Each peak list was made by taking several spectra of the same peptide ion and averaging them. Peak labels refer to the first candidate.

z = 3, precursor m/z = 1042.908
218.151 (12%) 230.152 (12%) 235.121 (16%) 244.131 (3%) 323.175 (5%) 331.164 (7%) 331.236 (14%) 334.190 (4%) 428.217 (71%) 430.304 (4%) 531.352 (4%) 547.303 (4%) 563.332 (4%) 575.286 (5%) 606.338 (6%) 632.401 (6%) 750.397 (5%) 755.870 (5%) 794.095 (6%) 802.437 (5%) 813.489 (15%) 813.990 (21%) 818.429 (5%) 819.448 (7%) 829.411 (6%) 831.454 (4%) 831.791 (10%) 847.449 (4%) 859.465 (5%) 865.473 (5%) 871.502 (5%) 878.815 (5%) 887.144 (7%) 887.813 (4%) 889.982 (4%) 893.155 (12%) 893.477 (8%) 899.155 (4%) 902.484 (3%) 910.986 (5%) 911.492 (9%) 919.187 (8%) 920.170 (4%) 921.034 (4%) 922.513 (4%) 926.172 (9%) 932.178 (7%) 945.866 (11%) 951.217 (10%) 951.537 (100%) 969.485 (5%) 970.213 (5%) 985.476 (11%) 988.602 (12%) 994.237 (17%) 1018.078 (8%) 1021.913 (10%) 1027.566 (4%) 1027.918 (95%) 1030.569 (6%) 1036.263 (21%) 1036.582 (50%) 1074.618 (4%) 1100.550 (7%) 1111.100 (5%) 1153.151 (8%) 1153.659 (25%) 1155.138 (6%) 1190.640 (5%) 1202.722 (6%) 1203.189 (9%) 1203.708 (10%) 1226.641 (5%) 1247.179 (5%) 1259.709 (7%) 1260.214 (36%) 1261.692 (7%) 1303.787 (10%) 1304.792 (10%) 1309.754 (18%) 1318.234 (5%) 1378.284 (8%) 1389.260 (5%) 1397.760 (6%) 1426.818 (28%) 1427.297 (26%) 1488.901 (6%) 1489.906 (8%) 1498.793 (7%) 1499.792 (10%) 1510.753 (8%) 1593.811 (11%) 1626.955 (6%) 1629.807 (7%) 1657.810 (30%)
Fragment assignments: y2 +AK at 218.151, y3 +L at 331.236, y4 +V at 430.304, y5 +T at 531.352, y6 +T at 632.401, y10 at 988.602, y13 +TTL at 1303.787, y15 +GK at 1488.901, y16^2+ +H at 813.489, y23^2+ at 1153.151, b2 +TK at 230.152, b5 +PHV at 563.332, b10^2+ at 547.303, y16^2+ 13C at 813.990, y13 13C at 1304.792, y15 13C at 1489.906
Leading candidate: TKPHVN(+45.99)VGTIGHVDHGKTTLTAAITTVLAK - good, 90%
Modified residues: methylthio (MMTS) blocking on N6; Chemical formula: C137H232N40O41S; Matched intensity: 14%; Cleavages seen: 13 of 29; Residues the ladder does not order: T1-K2, P3-V5, N6-V7, G8-I10, G11-D14, G16-K17, T18-L20, T21-I24, A29-K30

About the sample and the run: Sample species: Escherichia coli. Fragmented using HCD.